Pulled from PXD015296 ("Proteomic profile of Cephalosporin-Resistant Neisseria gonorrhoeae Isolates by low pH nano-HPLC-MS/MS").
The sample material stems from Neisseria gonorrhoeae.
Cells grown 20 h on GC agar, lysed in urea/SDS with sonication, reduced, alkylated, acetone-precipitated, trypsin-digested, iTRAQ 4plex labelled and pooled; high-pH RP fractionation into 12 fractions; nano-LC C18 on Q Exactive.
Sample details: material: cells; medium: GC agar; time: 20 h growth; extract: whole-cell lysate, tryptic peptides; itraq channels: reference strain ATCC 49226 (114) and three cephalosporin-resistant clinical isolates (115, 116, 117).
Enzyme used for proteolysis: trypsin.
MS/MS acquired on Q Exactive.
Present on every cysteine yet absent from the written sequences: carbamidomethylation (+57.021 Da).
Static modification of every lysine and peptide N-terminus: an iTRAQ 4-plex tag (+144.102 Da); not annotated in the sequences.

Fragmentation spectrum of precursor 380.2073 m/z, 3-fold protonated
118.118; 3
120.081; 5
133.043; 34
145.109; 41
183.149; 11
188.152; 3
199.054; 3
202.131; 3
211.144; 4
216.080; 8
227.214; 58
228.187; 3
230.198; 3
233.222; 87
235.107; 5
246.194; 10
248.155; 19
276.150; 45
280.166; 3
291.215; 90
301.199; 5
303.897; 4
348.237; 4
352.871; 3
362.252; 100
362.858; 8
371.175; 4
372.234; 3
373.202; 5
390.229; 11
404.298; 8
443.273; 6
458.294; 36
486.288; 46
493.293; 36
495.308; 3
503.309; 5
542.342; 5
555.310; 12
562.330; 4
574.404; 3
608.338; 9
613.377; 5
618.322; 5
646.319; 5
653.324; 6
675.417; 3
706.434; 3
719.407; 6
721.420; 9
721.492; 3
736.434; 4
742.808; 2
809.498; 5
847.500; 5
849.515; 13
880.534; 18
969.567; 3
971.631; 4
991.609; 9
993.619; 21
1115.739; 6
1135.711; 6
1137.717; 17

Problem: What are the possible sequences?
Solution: {"MPICMAK": "99%"}

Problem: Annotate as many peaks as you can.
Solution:
ion	m/z
y1	291.215
y2	362.252
y3	493.293
y4	653.324
b1	276.150
b2	373.202
b3	486.288
b4	646.319
a1	248.155
a3	458.294
a4	618.322
int. PI-CO	183.149
int. PI	211.144
int. PIC	371.175
immonium C(cam)	133.043
whole tag	145.109